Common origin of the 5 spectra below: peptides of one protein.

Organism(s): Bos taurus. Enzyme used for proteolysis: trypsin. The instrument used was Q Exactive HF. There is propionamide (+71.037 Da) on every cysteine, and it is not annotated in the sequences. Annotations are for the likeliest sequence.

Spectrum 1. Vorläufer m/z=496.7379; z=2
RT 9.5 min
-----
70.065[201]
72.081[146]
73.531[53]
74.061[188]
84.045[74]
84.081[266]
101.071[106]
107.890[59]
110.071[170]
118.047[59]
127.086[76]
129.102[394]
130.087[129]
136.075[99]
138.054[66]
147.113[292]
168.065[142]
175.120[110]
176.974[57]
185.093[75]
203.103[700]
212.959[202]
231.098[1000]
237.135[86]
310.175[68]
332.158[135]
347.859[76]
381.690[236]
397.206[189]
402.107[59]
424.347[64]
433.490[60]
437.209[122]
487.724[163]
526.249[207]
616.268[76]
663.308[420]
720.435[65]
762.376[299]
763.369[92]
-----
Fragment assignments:
immonium V: 72.08
a(1): 74.06
immonium E-H2O: 84.05
immonium K-NH3: 84.08
immonium H: 110.07
y(1)-H2O: 129.10
y(1)-NH3: 130.09
immonium Y: 136.08
y(1): 147.11
a(2): 203.10
b(2): 231.10
int. VH: 237.14
y(2): 310.18
y(5)++: 332.16
y(6)++: 381.69
y(3): 397.21
y(7)-H2O++: 437.21
y(4): 526.25
y(5): 663.31
y(6): 762.38
Best hit: TEVHESYK - 0.99

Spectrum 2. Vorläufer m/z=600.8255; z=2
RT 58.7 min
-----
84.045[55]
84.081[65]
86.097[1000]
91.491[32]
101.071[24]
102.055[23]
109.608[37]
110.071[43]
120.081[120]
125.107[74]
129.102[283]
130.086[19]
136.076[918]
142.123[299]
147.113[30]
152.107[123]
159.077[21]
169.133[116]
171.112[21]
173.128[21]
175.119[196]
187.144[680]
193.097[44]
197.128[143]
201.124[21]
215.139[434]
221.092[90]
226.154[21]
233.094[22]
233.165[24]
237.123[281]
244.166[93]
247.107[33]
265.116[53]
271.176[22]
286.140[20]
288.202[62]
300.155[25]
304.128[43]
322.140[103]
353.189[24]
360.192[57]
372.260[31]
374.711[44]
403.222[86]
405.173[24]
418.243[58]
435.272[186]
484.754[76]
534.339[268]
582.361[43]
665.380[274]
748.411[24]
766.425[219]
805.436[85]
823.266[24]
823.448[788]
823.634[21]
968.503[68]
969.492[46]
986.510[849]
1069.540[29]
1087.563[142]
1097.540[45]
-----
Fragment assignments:
immonium L/I: 86.10
immonium F: 120.08
immonium Y: 136.08
int. GT: 159.08
y(1): 175.12
a(2): 187.14
int. YG-CO: 193.10
b(2)-H2O: 197.13
b(2): 215.14
int. YG: 221.09
int. TM: 233.09
int. TY-CO: 237.12
int. TY-H2O: 247.11
int. TY: 265.12
y(2)-NH3: 271.18
y(2): 288.20
int. TYG-H2O: 304.13
int. TYG: 322.14
b(3)-H2O: 360.19
y(6)-H2O++: 374.71
y(7)-H2O++: 403.22
y(3)-NH3: 418.24
y(3): 435.27
y(8)-H2O++: 484.75
y(4): 534.34
y(5): 665.38
y(6)-H2O: 748.41
y(6): 766.43
y(7)-H2O: 805.44
y(7): 823.45
y(8)-H2O: 968.50
y(8)-NH3: 969.49
y(8): 986.51
y(9)-H2O: 1069.54
y(9): 1087.56
Best hit: LTYGTMVFIR - 0.99

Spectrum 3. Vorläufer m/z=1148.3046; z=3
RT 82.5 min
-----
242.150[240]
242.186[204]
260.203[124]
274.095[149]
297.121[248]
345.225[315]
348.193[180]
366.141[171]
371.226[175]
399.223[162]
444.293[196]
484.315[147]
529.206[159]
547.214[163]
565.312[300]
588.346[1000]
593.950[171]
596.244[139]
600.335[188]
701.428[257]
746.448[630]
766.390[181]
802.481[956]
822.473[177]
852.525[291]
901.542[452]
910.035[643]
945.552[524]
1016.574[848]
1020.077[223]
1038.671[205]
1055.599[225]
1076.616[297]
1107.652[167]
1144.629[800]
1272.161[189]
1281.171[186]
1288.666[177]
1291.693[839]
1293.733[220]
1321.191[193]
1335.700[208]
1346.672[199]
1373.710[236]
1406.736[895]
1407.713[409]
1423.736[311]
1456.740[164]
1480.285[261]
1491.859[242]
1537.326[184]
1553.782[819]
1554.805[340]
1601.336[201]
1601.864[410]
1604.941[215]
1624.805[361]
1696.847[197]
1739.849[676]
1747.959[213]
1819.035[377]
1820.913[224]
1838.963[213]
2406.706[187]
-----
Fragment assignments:
int. AVA: 242.15
b(2): 242.19
y(3): 345.23
b(3): 371.23
int. ALVD: 399.22
y(4): 444.29
b(4): 484.32
y(6): 588.35
y(7): 701.43
b(14)++: 746.45
y(8): 802.48
b(16)++: 852.53
y(9): 901.54
b(17)++: 910.04
b(18)++: 945.55
y(10): 1016.57
b(9): 1038.67
b(20)++: 1076.62
y(11): 1144.63
y(24)-H2O++: 1272.16
y(24)++: 1281.17
y(12): 1291.69
b(24)++: 1321.19
y(13): 1406.74
y(27)++: 1423.74
y(28)++: 1480.29
y(14): 1553.78
y(30)++: 1601.34
y(15): 1624.81
y(16): 1739.85
b(17): 1819.04
y(17)-H2O: 1820.91
y(17): 1838.96
Best hit: IKELLTAIRPDAVALVDAFDFQDVTLGSVLGR - 0.99

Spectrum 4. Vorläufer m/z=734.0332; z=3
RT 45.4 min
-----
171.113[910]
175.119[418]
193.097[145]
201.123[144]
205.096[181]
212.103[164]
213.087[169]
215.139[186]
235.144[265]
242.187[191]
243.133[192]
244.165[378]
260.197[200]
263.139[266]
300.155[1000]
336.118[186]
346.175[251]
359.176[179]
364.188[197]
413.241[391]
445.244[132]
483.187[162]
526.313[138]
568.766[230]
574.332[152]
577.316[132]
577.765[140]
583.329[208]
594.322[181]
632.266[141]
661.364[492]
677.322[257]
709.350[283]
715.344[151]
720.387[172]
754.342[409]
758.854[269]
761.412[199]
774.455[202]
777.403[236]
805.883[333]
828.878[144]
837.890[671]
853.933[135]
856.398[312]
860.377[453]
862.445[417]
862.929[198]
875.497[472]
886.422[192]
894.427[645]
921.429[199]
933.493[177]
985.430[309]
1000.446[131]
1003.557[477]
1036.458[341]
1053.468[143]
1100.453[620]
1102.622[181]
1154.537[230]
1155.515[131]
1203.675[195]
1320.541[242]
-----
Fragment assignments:
b(2): 171.11
y(1): 175.12
b(3): 300.16
b(4): 413.24
y(4): 526.31
y(10)-H2O++: 568.77
y(10)++: 577.77
y(5): 583.33
y(12)++: 677.32
y(6): 720.39
y(13)++: 758.85
y(7): 777.40
b(16)-H2O++: 828.88
b(16)++: 837.89
y(16)++: 894.43
y(9)-NH3: 1036.46
y(10): 1154.54
Best hit: GLEIIGTYAQTEM(+15.99)GHGTHLR - 0.99
Probable co-eluting peptide: YVTVQTISGTGALR/2 at m/z 733.40, with b(2) 263.14, b(3) 364.19, y(6) 574.33, y(7) 661.36, y(9) 875.50, y(10) 1003.56, y(11) 1102.62, y(12) 1203.68

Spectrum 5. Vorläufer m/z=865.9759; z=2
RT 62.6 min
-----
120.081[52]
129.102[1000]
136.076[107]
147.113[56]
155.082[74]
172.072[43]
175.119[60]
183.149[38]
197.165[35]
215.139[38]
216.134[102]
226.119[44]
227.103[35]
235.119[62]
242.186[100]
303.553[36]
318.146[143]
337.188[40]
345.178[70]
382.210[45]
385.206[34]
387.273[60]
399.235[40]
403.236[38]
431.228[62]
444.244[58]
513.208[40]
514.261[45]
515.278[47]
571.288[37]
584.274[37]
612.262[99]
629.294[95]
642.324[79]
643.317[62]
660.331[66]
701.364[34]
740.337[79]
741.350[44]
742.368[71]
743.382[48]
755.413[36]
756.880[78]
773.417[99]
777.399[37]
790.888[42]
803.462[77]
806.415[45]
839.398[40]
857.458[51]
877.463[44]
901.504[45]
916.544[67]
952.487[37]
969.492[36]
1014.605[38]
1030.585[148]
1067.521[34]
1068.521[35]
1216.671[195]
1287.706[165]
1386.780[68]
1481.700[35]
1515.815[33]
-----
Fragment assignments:
y(1): 175.12
b(2): 216.13
b(3): 345.18
y(3): 387.27
b(4): 444.24
b(5): 515.28
b(6): 701.36
y(7): 803.46
p-NH3++: 857.46
y(8): 916.54
y(9): 1030.59
y(10): 1216.67
y(11): 1287.71
y(12): 1386.78
y(13): 1515.82
Best hit: SKEVAWNLTSIDLVR - 0.99

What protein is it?
Peroxisomal acyl-coenzyme A oxidase 1 (ACOX1, Q3SZP5).

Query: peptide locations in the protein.
GLEIIGTYAQTEMGHGTHLR (129-148), LTYGTMVFIR (273-282), SKEVAWNLTSIDLVR (511-525), IKELLTAIRPDAVALVDAFDFQDVTLGSVLGR (592-623), TEVHESYK (644-651).

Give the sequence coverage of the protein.
A total of 85 of 660 residues (13%).